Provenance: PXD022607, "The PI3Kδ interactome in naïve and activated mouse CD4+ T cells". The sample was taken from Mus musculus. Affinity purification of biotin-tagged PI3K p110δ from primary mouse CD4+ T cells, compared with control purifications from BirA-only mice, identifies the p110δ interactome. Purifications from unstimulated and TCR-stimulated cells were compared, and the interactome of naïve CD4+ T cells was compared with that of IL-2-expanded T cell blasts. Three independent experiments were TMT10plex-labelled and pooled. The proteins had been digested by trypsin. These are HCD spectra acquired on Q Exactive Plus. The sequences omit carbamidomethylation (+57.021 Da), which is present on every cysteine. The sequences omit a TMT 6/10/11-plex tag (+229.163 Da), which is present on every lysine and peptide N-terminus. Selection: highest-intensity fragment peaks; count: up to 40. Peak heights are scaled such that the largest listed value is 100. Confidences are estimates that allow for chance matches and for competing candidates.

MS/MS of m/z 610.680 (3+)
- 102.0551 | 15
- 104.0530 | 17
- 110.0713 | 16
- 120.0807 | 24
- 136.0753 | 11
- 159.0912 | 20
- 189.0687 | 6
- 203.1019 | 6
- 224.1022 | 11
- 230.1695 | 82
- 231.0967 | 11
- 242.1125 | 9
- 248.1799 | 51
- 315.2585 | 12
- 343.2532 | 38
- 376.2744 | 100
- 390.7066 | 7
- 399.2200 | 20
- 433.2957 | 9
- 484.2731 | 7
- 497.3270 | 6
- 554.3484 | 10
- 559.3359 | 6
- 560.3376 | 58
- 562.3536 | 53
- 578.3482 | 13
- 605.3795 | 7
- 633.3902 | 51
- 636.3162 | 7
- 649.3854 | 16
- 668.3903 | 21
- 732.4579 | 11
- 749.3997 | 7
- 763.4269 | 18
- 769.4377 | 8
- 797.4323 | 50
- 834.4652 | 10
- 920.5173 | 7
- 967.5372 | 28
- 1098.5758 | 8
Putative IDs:
  LPGGNEIGMVAWK - confident, 99%
Modifications: only the fixed ones
Elemental formula: C78[13C]8H138N18[15N]2O21S
Calculated mass: 1829.0275 Da
Matched intensity: 63%
Cleavages seen: 11 of 12
Species: Mus musculus
Order not shown by the fragments: P2-G3
Explained peaks: 102.0551 Imm-E, 104.0530 Imm-M, 159.0912 Imm-W, 189.0687 int GM, 230.1695 intact tag, 315.2585 a1, 343.2532 b1, 376.2744 y1, 497.3270 b3, 554.3484 b4, 562.3536 y2, 633.3902 y3, 668.3903 b5, 732.4579 y4, 769.4377 a6, 797.4323 b6, 920.5173 y6, 967.5372 b8, 1098.5758 b9